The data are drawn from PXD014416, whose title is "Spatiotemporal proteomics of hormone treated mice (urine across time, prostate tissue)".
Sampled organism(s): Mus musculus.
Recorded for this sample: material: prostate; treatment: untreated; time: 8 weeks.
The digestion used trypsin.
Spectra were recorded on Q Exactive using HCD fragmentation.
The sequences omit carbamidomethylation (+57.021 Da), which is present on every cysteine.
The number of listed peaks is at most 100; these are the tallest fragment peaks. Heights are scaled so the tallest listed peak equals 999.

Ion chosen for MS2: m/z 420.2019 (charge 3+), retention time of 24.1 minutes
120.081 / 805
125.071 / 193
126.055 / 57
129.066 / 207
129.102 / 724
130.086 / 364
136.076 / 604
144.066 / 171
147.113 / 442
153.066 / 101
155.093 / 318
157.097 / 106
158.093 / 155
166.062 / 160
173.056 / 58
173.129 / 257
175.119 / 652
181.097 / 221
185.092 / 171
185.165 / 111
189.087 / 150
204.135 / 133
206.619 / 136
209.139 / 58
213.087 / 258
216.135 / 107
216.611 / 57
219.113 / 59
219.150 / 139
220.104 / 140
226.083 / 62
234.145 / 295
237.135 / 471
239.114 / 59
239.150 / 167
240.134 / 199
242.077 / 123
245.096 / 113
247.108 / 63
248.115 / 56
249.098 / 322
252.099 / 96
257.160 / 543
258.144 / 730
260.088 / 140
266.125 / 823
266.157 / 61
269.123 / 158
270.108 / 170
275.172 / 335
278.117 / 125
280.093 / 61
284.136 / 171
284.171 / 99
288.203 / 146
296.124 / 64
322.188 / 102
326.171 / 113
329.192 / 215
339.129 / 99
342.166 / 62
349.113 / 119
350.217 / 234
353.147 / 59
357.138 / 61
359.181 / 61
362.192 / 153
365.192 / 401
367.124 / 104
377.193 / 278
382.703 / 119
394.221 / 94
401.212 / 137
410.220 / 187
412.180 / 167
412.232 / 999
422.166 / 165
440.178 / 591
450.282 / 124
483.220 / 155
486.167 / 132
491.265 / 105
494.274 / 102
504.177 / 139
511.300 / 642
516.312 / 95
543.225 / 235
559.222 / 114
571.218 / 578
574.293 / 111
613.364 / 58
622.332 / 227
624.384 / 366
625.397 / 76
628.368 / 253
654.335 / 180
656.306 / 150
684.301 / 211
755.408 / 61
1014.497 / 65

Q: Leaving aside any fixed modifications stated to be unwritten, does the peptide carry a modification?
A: Yes, it is modified: oxidation on M1.

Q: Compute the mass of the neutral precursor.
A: The neutral mass is 1257.584 Da, from (m/z − 1.00728) × 3.

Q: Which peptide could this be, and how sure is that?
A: M[Oxidation]PDGSMLVHQK
Confidence: 0.99
Other possibilities: none close

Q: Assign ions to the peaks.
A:
- 147.11: y1
- 275.17: y2
- 412.23: y3
- 206.62: y3++
- 511.30: y4
- 624.38: y5
- 1014.50: y9
- 245.10: b2
- 504.18: b5
- 129.10: y1-H2O
- 130.09: y1-NH3
- 257.16: y2-H2O
- 258.14: y2-NH3
- 394.22: y3-H2O
- 494.27: y4-NH3
- 181.10: b2-CH4SO
- 296.12: b3-CH4SO
- 353.15: b4-CH4SO
- 440.18: b5-CH4SO
- 486.17: b5-H2O
- 571.22: b6-CH4SO
- 684.30: b7-CH4SO
- 242.08: internal-DGS-H2O
- 260.09: internal-DGS
- 270.11: internal-PDG
- 350.22: internal-LVH
- 365.19: internal-VHQ